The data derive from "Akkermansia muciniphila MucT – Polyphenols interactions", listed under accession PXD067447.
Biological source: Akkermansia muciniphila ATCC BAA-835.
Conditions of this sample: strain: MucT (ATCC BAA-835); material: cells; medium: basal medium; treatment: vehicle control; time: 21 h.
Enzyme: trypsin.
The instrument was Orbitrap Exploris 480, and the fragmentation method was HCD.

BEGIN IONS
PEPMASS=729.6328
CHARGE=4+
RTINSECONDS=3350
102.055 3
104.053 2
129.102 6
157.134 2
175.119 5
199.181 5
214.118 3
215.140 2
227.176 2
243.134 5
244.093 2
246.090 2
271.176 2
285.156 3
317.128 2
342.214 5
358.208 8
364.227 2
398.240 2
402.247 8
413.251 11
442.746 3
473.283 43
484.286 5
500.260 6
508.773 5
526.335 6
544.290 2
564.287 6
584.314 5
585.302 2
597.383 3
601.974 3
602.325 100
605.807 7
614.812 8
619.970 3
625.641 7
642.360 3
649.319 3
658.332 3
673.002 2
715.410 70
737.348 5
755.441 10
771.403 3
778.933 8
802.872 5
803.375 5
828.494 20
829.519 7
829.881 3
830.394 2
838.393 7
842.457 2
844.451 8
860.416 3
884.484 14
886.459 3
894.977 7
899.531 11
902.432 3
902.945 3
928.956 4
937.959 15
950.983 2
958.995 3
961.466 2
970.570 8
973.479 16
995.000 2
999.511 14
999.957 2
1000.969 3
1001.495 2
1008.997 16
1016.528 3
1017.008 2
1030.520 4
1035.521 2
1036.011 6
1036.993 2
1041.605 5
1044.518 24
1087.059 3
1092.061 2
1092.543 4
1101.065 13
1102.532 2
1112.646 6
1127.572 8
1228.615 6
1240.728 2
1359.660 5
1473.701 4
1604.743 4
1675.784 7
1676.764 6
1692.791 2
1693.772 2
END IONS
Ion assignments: y1 +R 175.119, y3 +NI 402.247, y4 +A 473.283, y5 +E 602.325, y6 +I 715.410, y6 2+ 358.208, y7 +L 828.494, y8 +A 899.531, y9 +A 970.570, y10 +A 1041.605, y11 +A 1112.646, y12 +K 1240.728, y15 2+ +NMA 778.933, y16 2+ +M 844.451, y17 2+ +T 894.977, y19 2+ +DQ 1016.528, b6 642.360, b7 +L 755.441, b8 +E 884.484, b8 2+ 442.746, b9 +D 999.511, b9 2+ 500.260, b10 +Q 1127.572, b10 2+ 564.287, b11 +T 1228.615, b11 2+ 614.812, b12 +M 1359.660, b13 +N 1473.701, b13 2+ 737.348, b14 +M 1604.743, b14 2+ 802.872, b15 +A 1675.784, b15 2+ 838.393, b17 2+ +KA 937.959, b17 3+ 625.641, b18 2+ +A 973.479, b18 3+ 649.319, b19 2+ +A 1008.997, b19 3+ 673.002, b20 2+ +A 1044.518, b21 2+ +L 1101.065, y2-NH3 271.176, y5-H2O 584.314, y5-NH3 585.302, y17-NH3 2+ 886.459, b11-H2O 2+ 605.807, b15-NH3 2+ 829.881, b17-H2O 2+ 928.956, b20-NH3 2+ 1036.011, b21-H2O 2+ 1092.061, b21-NH3 2+ 1092.543, int LI-CO 199.181, int AAA 214.118, int LE-CO 215.140, int LI 227.176, int LE 243.134, int DQ 244.093, int MN 246.090, int AAAA 285.156, int NMA 317.128, int AKAA 342.214, immonium E 102.055, immonium M 104.053, b14 2+ M+1 803.375
Likeliest peptide: LGVRESLEDQTMNMAKAAAALIEANIR
Match confidence: 0.99
Formula: C122H211N37O41S2; Theoretical neutral mass: 2914.5005 Da; Precursor mass error: +0.6 ppm; Backbone bonds with an ion: 20 of 26; Protein: L-fucose isomerase (fucI, B2UN39); Residues: 19-45; Species: Akkermansia muciniphila; Precursor neutral mass: 2914.502 Da